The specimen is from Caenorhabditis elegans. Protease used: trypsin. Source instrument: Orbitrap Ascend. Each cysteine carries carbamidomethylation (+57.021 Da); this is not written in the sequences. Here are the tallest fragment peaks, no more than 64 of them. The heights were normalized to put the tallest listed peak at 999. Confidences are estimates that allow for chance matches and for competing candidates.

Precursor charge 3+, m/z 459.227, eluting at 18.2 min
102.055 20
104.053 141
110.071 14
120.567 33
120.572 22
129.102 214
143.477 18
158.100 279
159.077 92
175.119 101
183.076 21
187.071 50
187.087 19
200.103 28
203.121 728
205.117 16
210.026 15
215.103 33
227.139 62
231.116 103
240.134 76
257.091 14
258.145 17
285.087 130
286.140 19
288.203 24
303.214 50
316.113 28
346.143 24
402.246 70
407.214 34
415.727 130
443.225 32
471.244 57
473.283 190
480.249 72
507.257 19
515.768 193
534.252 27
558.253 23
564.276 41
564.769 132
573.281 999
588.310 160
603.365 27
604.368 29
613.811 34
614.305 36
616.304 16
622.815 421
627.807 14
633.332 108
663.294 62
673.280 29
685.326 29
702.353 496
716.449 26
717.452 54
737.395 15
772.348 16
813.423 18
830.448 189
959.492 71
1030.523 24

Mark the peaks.
175.119 [y1 +R]; 288.203 [y2 +I]; 402.246 [y3 +N]; 473.283 [y4 +A]; 588.310 [y5 +D]; 702.353 [y6 +N]; 830.448 [y7 +K]; 415.727 [y7²⁺]; 959.492 [y8 +E]; 480.249 [y8²⁺]; 1030.523 [y9 +A]; 515.768 [y9²⁺]; 573.281 [y10²⁺ +D]; 622.815 [y11²⁺ +V]; 231.116 [b2 +MV]; 346.143 [b3 +D]; 685.326 [y6-NH3]; 813.423 [y7-NH3]; 407.214 [y7-NH3²⁺]; 471.244 [y8-H2O²⁺]; 507.257 [y9-NH3²⁺]; 564.276 [y10-H2O²⁺]; 564.769 [y10-NH3²⁺]; 613.811 [y11-H2O²⁺]; 614.305 [y11-NH3²⁺]; 203.121 [a2]; 159.077 [int. DA-CO]; 187.071 [int. DA]; 215.103 [int. VD]; 240.134 [int. EK-H2O]; 258.145 [int. EK]; 286.140 [int. VDA]; 316.113 [int. DAE]; 443.225 [int. AEKN]; 102.055 [imm. E]; 104.053 [imm. M]

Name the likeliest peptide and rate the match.
MVDAEKNDANIR - 99%

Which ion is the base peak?
m/z 573.281 is due to y10²⁺, that is, the last 10 residues (DAEKNDANIR), charge 2+.

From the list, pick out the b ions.
b2 and b3.